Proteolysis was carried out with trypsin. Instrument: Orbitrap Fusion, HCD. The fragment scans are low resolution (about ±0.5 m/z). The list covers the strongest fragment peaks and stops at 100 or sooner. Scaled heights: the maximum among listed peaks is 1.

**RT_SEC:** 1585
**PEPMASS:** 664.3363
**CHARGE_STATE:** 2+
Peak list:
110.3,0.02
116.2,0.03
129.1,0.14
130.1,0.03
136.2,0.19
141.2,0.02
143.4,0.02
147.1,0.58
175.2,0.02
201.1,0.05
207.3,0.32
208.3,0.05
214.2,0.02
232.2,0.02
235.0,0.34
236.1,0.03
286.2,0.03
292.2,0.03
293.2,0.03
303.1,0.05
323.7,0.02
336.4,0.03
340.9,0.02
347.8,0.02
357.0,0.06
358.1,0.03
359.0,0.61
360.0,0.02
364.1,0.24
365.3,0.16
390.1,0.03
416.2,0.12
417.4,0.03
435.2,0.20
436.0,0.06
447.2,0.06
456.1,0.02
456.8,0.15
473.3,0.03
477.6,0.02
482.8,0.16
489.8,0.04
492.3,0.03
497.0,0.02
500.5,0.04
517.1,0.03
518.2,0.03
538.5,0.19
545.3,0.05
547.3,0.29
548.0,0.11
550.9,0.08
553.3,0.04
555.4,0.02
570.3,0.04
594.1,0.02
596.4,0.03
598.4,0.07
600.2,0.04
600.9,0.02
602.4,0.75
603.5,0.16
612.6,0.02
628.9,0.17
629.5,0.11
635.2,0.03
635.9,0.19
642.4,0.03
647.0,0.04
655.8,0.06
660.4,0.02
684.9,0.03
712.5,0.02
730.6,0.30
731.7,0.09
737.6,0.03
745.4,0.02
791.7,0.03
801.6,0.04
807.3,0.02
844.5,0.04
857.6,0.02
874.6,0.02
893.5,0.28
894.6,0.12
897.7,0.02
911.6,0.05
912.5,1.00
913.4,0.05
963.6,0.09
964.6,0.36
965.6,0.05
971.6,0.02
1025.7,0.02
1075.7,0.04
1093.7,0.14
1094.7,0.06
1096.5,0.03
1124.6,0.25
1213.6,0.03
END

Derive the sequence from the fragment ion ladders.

The precursor has m/z 664.3363 and charge 2+, which gives a neutral mass of 1326.658 Da.

y series | from C-terminus | start H2O + H+ (19.018):
y1 175.2: +156.2 = R
y2 232.2: +57.0 = G
y3 303.1: +70.9 = A
y4 416.2: +113.1 = L/I
y5 545.3: +129.1 = E
y6 602.4: +57.1 = G
y7 730.6: +128.2 = K/Q
y8 893.5: +162.9 = Y
y9 964.6: +71.1 = A
y10 1093.7: +129.1 = E
The whole peptide (MH+) lies 234.0 above the last y ion, matching a gap that may be A + Y, or F + S, or H + P, or M(+15.99) + S (this step gives no order)

b ladder as read from the N-terminus, with a proton (1.007) as the base:
b2 235.0: +234.0 = a gap that may be A + Y, or F + S, or H + P, or M(+15.99) + S (this step gives no order)
b3 364.1: +129.1 = E
b4 435.2: +71.1 = A
b5 598.4: +163.2 = Y
b? 912.5: +314.1 = a gap that may be K/Q + W (this step gives no order)
b? 1025.7: +113.2 = L/I
b? 1096.5: +70.8 = A
Difference between MH+ less water and the last b ion: 213.2 = a gap that may be G + R, or N + V (this step gives no order)

Partial sequence: [234.0 Da]EAY(K/Q)GELAGR. L stands for leucine or isoleucine, which have the same mass.

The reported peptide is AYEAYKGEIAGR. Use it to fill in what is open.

AY weighs 234.100, for the gap of 234.0.
Peptide mass: 1326.657 Da (calculated).

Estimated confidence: near certain, 99%
Peak identities: b8 at 912.5, y6 at 602.4, y9 at 964.6, b2 at 235.0, a2 at 207.3, y7 at 730.6, y10++ at 547.3, y8 at 893.5, b3 at 364.1, b4 at 435.2, y10-H2O++ at 538.5, Y immonium at 136.2, y11++ at 628.9, y6 13C at 603.5, y9++ at 482.8, b8++ at 456.8, y10 at 1093.7, y8 13C at 894.6, y4 at 416.2, y7 13C at 731.7, b5 at 598.4, y10 13C at 1094.7, y3 at 303.1, y9 13C at 965.6, y5 at 545.3, b8 13C at 913.4, a5 at 570.3, y10-H2O at 1075.7, y3-NH3 at 286.2, a3 at 336.4, b10 at 1096.5, b9 at 1025.7, y1 at 175.2, y7-H2O at 712.5, y2 at 232.2